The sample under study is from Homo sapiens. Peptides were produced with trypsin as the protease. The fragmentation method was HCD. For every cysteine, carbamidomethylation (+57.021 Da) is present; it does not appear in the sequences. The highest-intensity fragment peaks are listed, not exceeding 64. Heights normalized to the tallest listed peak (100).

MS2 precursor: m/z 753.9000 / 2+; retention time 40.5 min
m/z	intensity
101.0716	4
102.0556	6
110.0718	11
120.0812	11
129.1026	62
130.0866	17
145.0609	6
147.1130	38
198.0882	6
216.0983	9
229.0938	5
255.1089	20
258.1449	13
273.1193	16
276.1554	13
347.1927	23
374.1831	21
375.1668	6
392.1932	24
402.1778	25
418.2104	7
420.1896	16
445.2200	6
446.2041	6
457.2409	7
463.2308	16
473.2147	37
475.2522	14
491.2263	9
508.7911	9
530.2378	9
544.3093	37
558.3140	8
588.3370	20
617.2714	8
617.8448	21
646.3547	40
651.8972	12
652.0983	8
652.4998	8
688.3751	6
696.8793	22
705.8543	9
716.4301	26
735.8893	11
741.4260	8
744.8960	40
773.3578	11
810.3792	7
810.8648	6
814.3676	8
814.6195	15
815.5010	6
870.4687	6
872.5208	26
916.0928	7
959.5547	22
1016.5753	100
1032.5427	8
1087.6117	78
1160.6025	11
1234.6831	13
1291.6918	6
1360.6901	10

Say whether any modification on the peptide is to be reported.
None.

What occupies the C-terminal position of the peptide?
Lysine, written K.

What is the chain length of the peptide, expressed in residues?
Number of residues: 16.

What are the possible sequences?
GGTGFAGSGVKLQAEK [99%]

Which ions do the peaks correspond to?
  147.1130 y1 +K
  276.1554 y2 +E
  347.1927 y3 +A
  475.2522 y4 +Q
  588.3370 y5 +L
  716.4301 y6 +K
  815.5010 y7 +V
  872.5208 y8 +G
  959.5547 y9 +S
  1016.5753 y10 +G
  508.7911 y10²⁺
  1087.6117 y11 +A
  544.3093 y11²⁺
  1234.6831 y12 +F
  617.8448 y12²⁺
  1291.6918 y13 +G
  646.3547 y13²⁺
  696.8793 y14²⁺ +T
  216.0983 b3 +GGT
  273.1193 b4 +G
  420.1896 b5 +F
  491.2263 b6 +A
  1032.5427 b12
  1160.6025 b13 +Q
  1360.6901 b15 +AE
  129.1026 y1-H2O
  130.0866 y1-NH3
  258.1449 y2-H2O
  457.2409 y4-H2O
  198.0882 b3-H2O
  255.1089 b4-H2O
  402.1778 b5-H2O
  473.2147 b6-H2O
  530.2378 b7-H2O
  617.2714 b8-H2O
  773.3578 b10-H2O
  392.1932 a5
  463.2308 a6
  744.8960 precursor-H2O²⁺
  145.0609 internal GS
  101.0716 Q immonium
  102.0556 E immonium
  120.0812 F immonium

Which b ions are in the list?
b3, b4, b5, b6, b12, b13 and b15.